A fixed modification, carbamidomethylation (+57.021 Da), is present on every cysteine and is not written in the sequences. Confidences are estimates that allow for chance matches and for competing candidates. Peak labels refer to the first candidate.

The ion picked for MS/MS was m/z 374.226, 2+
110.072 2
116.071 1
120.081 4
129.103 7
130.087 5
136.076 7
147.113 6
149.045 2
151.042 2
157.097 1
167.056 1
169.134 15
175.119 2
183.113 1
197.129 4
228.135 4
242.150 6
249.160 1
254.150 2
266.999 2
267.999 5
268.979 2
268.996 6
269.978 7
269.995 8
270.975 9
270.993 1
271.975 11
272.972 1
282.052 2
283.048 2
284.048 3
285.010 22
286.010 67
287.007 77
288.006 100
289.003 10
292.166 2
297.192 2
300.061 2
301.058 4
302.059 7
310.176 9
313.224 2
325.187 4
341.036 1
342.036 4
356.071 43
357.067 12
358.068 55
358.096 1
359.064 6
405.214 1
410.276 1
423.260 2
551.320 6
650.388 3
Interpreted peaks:
| m/z | ion |
|---|---|
| 147.113 | y1 +K |
| 310.176 | y2 +Y |
| 423.260 | y3 +L |
| 551.320 | y5 +GA |
| 650.388 | y6 +V |
| 197.129 | b2 +PV |
| 254.150 | b3 +G |
| 325.187 | b4 +A |
| 129.103 | y1-18 |
| 130.087 | y1-17 |
| 292.166 | y2-18 |
| 169.134 | a2 |
| 297.192 | a4 |
| 136.076 | imm(Y) |
Putative peptide: PVGALYK
Probability correct: 85%
Matched intensity: 13% | Protein: 6-pyruvoyl tetrahydrobiopterin synthase (Pts, Q9R1Z7) | Species: Mus musculus | Cleavage: one end was not made by the enzyme | Residues the ladder does not order: none

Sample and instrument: Source organism: Mus musculus. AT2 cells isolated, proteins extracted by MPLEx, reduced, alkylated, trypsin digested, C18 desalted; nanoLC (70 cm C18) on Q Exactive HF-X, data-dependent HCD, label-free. Sample details: strain: C57BL/6J; material: isolated lung alveolar type 2 cells; genotype: Sftpc I73T knock-in (I73T/CreERT). Peptides were generated by digestion with trypsin. Tandem mass spectra were obtained by HCD.